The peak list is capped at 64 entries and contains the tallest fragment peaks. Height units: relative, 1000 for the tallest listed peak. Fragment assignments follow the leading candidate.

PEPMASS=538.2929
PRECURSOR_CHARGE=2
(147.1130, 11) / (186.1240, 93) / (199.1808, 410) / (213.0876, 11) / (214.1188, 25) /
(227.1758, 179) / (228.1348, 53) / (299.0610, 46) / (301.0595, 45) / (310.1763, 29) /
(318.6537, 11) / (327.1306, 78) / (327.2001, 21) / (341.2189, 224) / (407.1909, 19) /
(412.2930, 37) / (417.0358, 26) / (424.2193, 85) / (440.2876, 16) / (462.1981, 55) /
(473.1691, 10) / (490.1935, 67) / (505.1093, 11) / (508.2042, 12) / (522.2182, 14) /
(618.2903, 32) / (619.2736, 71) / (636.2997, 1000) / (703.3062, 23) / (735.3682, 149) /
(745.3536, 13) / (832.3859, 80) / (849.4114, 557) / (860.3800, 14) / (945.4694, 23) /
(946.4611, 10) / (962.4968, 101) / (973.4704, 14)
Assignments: 147.1130 y1 +K, 310.1763 y2 +Y, 424.2193 y3 +N, 636.2997 y5 +PD, 318.6537 y5 2+, 735.3682 y6 +V, 849.4114 y7 +N, 962.4968 y8 +L, 227.1758 b2 +LL, 341.2189 b3 +N, 440.2876 b4 +V, 407.1909 y3-NH3, 522.2182 y4-NH3, 618.2903 y5-H2O, 619.2736 y5-NH3, 832.3859 y7-NH3, 945.4694 y8-NH3, 199.1808 a2, 412.2930 a4, 186.1240 internal NV-CO, 213.0876 internal PD, 214.1188 internal NV, 228.1348 internal LN, 327.1306 internal PDN, 490.1935 internal PDNY
Peptide: LLNVPDNYK
Probability: 99%
Modifications: none; Formula: C49H78N12O15; Calculated mass: 1074.5710 Da; Mass error: +0.3 ppm; Share of listed intensity explained: 92%; Bond coverage: 7 of 8; Protein's organism: Trichoplusia ni; Residues whose order the peaks leave open: P5-D6

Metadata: Organisms in this study: Spodoptera frugiperda and Trichoplusia ni. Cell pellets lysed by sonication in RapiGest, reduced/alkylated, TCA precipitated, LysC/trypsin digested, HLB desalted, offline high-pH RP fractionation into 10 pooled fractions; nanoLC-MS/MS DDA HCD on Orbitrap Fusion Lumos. Recorded for this sample: strain: High Five; material: cells; extract: tryptic peptides, high pH reversed-phase prefractionated; method: MaxQuant Andromeda peak list, HCD FTMS. Protease used: trypsin. The software merged each recognised isotope cluster into one peak at charge 1.